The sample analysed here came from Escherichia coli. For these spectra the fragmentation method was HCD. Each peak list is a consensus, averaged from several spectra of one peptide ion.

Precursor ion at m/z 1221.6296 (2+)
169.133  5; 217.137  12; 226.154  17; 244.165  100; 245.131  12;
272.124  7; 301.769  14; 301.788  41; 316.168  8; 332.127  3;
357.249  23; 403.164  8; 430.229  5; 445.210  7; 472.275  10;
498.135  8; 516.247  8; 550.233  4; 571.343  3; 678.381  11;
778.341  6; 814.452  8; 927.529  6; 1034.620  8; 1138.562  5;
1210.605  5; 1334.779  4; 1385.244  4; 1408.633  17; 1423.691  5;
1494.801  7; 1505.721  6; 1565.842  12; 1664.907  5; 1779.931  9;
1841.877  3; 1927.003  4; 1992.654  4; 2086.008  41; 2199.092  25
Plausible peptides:
- IMAEAFDVAC(cam)SGRPGPVLVDIPK: secure, 99%
Mods: carbamidomethylation on C10
Formula: C108H176N28O32S2
Calculated mass: 2441.2447 Da
Bonds covered: 14 of 22
Protein's organism: Escherichia coli
Residues whose order the peaks leave open: I1-M2, S11-R13, P14-L18, P22-K23
Peaks accounted for: 217.14: a2 | 226.15: y2-18 | 244.17: y2 | 245.13: b2 | 272.12: int. AEA | 316.17: b3 | 332.13: int. MAE | 357.25: y3 | 403.16: int. MAEA | 445.21: b4 | 472.28: y4 | 516.25: b5 | 571.34: y5 | 778.34: b7 | 1034.62: y10 | 1334.78: y13 | 1408.63: b13 | 1494.80: y14 | 1565.84: y15 | 1664.91: y16 | 1779.93: y17 | 1927.00: y18 | 2086.01: b20 | 2199.09: b21